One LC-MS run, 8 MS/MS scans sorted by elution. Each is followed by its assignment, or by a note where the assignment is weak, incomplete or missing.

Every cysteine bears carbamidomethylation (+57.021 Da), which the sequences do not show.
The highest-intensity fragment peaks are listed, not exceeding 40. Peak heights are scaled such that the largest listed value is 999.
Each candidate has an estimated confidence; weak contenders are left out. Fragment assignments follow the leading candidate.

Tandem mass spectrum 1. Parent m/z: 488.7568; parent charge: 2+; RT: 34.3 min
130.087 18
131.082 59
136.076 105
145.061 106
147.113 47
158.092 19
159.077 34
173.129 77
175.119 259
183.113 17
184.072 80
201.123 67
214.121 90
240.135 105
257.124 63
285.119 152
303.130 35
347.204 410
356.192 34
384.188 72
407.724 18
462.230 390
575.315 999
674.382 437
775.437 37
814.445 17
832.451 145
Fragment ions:
* 175.119 = y1
* 347.204 = y3
* 462.230 = y4
* 575.315 = y5
* 674.382 = y6
* 775.437 = y7
* 832.451 = y8
* 145.061 = b2
* 303.130 = b4
* 158.092 = y1-NH3
* 814.445 = y8-H2O
* 407.724 = y8-H2O 2+
* 184.072 = b3-H2O
* 285.119 = b4-H2O
* 384.188 = b5-H2O
* 131.082 = GT-CO internal
* 159.077 = GT internal
* 173.129 = TV-CO internal
* 183.113 = TV-H2O internal
* 201.123 = TV internal
ID: GSGTVLDTAR 0.99
Modifications: none; Precursor mass error: +0.5 ppm; Bonds covered: 7 of 9; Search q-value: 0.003; Neutral mass: 975.499 Da; Cleavage: one end was not made by the enzyme; Order not fixed by the main ion series: G1-S2, T8-A9

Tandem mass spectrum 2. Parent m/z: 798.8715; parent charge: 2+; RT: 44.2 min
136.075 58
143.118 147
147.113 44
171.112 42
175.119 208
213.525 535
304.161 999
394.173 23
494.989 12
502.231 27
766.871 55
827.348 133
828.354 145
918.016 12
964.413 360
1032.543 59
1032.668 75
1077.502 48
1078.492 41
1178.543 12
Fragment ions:
* 175.119 = y1
* 304.161 = y2
* 827.348 = y7
* 964.413 = y8
* 1077.502 = y9
* 171.112 = b2
* 1178.543 = b11
* 502.231 = b5-H2O
* 143.118 = a2
* 766.871 = p-CH4SO 2+
* 136.075 = imm. Y
ID: GIM[Oxidation]TTIHSYTGDQ[Deamidated]R 0.99
Modifications: oxidation on M3 and deamidation on Q13; Precursor mass error: +2.2 ppm; Bonds covered: 7 of 13; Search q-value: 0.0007; Neutral mass: 1595.728 Da; Order not fixed by the main ion series: G1-I2, M3-T5, S8-G11

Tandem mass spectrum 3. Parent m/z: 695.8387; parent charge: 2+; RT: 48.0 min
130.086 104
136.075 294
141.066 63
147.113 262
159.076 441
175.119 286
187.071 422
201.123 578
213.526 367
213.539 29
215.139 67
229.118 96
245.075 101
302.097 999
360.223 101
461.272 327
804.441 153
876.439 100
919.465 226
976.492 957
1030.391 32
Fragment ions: no ion series assigned
ID: none found
Neutral mass: 1389.663 Da

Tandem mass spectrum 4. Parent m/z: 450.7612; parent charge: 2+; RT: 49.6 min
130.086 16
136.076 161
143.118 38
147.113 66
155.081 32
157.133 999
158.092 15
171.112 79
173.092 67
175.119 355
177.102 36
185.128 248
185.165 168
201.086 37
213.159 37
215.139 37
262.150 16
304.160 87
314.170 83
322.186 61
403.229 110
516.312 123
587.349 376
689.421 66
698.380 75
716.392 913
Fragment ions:
* 175.119 = y1
* 304.160 = y2
* 403.229 = y3
* 516.312 = y4
* 587.349 = y5
* 716.392 = y6
* 185.128 = b2
* 314.170 = b3
* 158.092 = y1-NH3
* 698.380 = y6-H2O
* 157.133 = a2
* 173.092 = EA-CO internal
* 185.165 = LV-CO internal
* 201.086 = EA internal
* 213.159 = LV internal
ID: AIEALVER 0.99
Modifications: none; Precursor mass error: +0.2 ppm; Bonds covered: 6 of 7; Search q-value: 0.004; Neutral mass: 899.508 Da; Order not fixed by the main ion series: A1-I2

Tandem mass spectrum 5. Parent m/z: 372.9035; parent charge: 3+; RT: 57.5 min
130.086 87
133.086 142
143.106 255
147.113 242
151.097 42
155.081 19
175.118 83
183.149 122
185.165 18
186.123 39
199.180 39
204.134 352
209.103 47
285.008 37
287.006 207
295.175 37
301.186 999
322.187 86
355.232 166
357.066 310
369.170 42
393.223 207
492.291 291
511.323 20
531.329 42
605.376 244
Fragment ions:
* 147.113 = y1
* 204.134 = y2
* 301.186 = y3
* 151.097 = y3 2+
* 511.323 = y5
* 322.187 = b3
* 393.223 = b4
* 492.291 = b5
* 605.376 = b6
* 130.086 = y1-NH3
* 186.123 = y2-H2O
* 155.081 = PG internal
* 209.103 = AH internal
ID: LAHAVLPIPGK isolated at M+1 0.99
Modifications: none; Bonds covered: 7 of 10; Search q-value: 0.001; Neutral mass: 1115.689 Da (M+1 peak); Order not fixed by the main ion series: L1-H3, P7-I8

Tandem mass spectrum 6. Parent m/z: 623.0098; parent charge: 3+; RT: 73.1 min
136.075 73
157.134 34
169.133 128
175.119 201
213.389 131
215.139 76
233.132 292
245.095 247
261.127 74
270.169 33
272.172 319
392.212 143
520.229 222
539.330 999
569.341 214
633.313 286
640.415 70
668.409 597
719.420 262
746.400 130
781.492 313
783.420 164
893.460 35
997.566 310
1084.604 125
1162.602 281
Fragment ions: no ion series assigned
ID: none found
Neutral mass: 1866.008 Da

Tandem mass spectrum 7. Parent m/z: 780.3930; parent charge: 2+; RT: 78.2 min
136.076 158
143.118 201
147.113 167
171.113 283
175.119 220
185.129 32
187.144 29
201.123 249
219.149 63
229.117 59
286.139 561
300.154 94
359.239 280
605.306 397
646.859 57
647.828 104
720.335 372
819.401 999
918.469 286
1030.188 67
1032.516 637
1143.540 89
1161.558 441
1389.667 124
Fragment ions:
* 175.119 = y1
* 359.239 = y3
* 605.306 = y5
* 720.335 = y6
* 819.401 = y7
* 918.469 = y8
* 1032.516 = y9
* 1161.558 = y10
* 1389.667 = y12
* 171.113 = b2
* 286.139 = b3
* 1143.540 = y10-H2O
* 143.118 = a2
* 185.129 = AI internal
* 201.123 = DL-CO internal
* 229.117 = DL internal
* 300.154 = ADL internal
ID: VADLENVVDMDAIR 0.99
Modifications: none; Precursor mass error: +3.4 ppm; Bonds covered: 10 of 13; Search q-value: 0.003; Neutral mass: 1558.771 Da; Cleavage: one end was not made by the enzyme; Order not fixed by the main ion series: V1-A2, M10-D11, A12-I13

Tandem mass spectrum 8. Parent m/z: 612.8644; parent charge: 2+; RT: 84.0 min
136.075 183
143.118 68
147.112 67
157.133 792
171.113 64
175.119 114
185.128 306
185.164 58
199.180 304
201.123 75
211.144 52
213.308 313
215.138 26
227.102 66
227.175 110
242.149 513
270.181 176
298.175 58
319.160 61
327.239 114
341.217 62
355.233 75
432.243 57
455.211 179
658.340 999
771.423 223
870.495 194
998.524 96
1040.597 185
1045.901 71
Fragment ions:
* 147.112 = y1
* 319.160 = y3
* 432.243 = y4
* 658.340 = y6
* 771.423 = y7
* 870.495 = y8
* 1040.597 = y10
* 185.128 = b2
* 242.149 = b3
* 355.233 = b4
* 157.133 = a2
* 327.239 = a4
* 143.118 = IG-CO internal
* 171.113 = IG internal
* 211.144 = LP internal
* 227.102 = PE internal
* 270.181 = GLV internal
* 455.211 = PELN[Deamidated] internal
ID: AIGLVLPELN[Deamidated]GK 0.95
Modifications: deamidation on N10; Precursor mass error: +1.4 ppm; Bonds covered: 8 of 11; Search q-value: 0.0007; Neutral mass: 1223.714 Da; Order not fixed by the main ion series: A1-I2, P7-E8, N10-G11

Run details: Protease for the digest: trypsin. The data come from Q Exactive.